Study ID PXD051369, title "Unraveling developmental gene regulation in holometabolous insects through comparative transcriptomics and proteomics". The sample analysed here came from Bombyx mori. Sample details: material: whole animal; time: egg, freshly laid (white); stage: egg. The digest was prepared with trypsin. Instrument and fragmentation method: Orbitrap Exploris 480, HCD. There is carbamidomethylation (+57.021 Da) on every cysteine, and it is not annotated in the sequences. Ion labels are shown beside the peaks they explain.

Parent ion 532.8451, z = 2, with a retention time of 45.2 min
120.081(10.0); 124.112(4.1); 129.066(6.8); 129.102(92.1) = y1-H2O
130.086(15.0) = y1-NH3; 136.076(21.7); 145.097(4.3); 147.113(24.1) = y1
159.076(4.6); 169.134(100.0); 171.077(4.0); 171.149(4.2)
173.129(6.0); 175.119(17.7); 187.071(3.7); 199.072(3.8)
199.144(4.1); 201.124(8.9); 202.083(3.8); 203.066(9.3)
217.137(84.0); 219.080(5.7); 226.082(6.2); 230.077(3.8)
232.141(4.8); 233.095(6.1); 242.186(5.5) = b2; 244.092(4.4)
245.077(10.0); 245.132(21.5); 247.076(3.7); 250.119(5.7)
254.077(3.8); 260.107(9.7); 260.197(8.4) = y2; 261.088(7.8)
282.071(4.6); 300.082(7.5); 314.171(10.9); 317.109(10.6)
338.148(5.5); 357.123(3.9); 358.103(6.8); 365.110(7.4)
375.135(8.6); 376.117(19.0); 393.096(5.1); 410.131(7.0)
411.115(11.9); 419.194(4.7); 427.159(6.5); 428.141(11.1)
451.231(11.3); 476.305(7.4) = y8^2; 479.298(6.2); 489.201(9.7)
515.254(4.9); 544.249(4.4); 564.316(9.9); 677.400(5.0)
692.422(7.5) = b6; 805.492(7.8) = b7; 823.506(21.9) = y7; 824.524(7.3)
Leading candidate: LKAEHLIIK
Chance of being right: 0.90
Close rivals: none found
Chemical formula: C50H89N13O12
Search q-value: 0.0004
Order not shown by the fragments: A3-L6